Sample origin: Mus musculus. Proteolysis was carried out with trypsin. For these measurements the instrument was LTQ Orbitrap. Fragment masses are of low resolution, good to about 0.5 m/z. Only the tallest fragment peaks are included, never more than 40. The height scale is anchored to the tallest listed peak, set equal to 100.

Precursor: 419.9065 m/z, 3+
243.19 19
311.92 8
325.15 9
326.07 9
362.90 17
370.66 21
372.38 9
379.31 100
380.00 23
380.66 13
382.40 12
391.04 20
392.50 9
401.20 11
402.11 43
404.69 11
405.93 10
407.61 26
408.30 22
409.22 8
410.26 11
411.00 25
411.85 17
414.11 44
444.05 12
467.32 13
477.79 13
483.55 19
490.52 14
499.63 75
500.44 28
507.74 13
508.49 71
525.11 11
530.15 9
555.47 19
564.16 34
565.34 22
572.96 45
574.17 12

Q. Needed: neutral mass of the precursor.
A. 1256.698 Da, the result of (m/z minus 1.00728) times 3.

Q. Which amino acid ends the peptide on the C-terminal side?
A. Lysine (K).

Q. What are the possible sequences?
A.
* LEEKKEEKPK	95%

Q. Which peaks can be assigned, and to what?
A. 243.19 = b2; 372.38 = y3; 379.31 = b6^2+; 380.00 = y6^2+; 414.11 = precursor-H2O^3+; 444.05 = y7^2+ or b7^2+; 507.74 = b8^2+; 508.49 = y8^2+; 572.96 = y9^2+

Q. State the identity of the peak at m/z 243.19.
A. m/z 243.19: b2, the first 2 residues (LE), charge 1+.